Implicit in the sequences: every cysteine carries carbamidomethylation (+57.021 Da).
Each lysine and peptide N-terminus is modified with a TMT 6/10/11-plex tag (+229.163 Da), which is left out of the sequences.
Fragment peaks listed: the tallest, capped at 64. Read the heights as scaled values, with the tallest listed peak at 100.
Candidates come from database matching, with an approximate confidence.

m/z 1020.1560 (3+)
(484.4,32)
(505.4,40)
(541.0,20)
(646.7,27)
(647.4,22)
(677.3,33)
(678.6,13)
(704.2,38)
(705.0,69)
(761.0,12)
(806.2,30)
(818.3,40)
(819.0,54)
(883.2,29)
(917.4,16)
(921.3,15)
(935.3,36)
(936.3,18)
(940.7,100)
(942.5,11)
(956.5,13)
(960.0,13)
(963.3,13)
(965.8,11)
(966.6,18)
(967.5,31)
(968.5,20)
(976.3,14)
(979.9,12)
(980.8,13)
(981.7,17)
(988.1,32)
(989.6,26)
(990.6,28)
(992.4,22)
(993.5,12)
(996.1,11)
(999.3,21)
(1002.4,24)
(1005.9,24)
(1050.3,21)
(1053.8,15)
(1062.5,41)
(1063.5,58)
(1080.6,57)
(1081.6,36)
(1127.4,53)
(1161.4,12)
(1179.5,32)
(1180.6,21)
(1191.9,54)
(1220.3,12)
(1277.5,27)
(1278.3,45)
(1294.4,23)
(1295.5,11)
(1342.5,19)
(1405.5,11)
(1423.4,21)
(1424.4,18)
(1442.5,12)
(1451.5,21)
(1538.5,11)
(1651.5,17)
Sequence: IRPEIEIPDDLDEDEDEEGDEK
P(correct): 99%
Calculated monoisotopic mass: 3057.4556 Da
Mass error: -3.1 ppm
Bonds covered: 15 of 21
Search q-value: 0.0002
Residues whose order the peaks leave open: I1-E6, P8-D9
Identified fragments: b(6)++ = 484.4 | y(2)+ = 505.4 | b(7)++ = 541.0 | b(9)++ = 646.7 | y(4)+ = 677.3 | b(10)++ = 704.2 | b(11)++ = 761.0 | y(5)+ = 806.2 | b(12)++ = 818.3 | b(13)++ = 883.2 | y(6)-H2O+ = 917.4 | y(6)+ = 935.3 | y(6)+ isotope = 936.3 | b(6)+ = 967.5 | b(6)+ isotope = 968.5 | y(15)-H2O++ = 980.8 | b(15)-H2O++ = 996.1 | y(7)+ = 1050.3 | b(16)++ or b(7)-H2O+ = 1062.5 | b(7)+ = 1080.6 | b(7)+ isotope = 1081.6 | b(17)++ = 1127.4 | y(8)-H2O+ = 1161.4 | y(8)+ = 1179.5 | y(8)+ isotope = 1180.6 | b(18)++ = 1191.9 | b(19)++ = 1220.3 | b(20)++ = 1277.5 | y(9)+ = 1294.4 | y(9)+ isotope = 1295.5 | b(21)++ = 1342.5 | y(10)-H2O+ = 1405.5 | y(10)+ = 1423.4 | y(10)+ isotope = 1424.4 | y(11)+ = 1538.5 | y(12)+ = 1651.5

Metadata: The sample under study is from Sus scrofa domesticus. Sample conditions: material: lung tissue; tmt mix: control and hydrogen sulfide inhalation lung samples; fraction: fraction 4. Enzyme used for proteolysis: trypsin. Spectra were recorded on Orbitrap Fusion Lumos using CID fragmentation. Low-resolution MS/MS; allow 0.5 m/z on fragment masses.